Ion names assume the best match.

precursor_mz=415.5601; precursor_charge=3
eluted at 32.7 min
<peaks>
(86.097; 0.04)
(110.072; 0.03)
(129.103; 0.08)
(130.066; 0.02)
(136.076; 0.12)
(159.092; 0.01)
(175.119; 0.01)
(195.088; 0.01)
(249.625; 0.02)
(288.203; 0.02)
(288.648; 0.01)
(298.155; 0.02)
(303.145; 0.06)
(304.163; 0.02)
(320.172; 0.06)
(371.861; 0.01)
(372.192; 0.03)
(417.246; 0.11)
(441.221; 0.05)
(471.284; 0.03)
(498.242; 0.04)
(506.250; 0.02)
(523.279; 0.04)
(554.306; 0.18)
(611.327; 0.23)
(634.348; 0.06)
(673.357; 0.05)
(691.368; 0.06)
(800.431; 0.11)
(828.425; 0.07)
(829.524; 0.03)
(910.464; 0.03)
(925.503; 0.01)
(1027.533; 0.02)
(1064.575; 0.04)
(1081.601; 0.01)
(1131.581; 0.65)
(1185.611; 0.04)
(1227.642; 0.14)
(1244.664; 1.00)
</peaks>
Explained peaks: 288.203 = y2+, 417.246 = y3+, 554.306 = y4+, 611.327 = y5+, 925.503 = y7+, 1081.601 = y8+, 320.172 = b2+, 506.250 = b3+, 634.348 = b4+, 691.368 = b5+, 828.425 = b6+, 1064.575 = y8-NH3+, 303.145 = b2-NH3+, 673.357 = b5-H2O+, 800.431 = a6+, 1244.664 = precursor+, 471.284 = internal-RWK, 86.097 = imm L/I, 110.072 = imm H, 136.076 = imm Y, 159.092 = imm W
Top candidate: YRWKGHERL
How sure: 99%
Modifications: none; Protein match: LLGL scribble cell polarity complex component 2 (LLGL2, Q6P1M3); Position in protein: 556-564; Measured neutral mass: 1243.658 Da; Residues the ladder does not order: R8-L9

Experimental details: The sample analysed here came from Homo sapiens. Conditions of this sample: material: lung tumor tissue; clinical group: non-small cell lung carcinoma; extract: MHC class I immunoprecipitation (W6/32), eluted peptides. No protease digestion was performed before the peptides were measured. Run on orbitrap.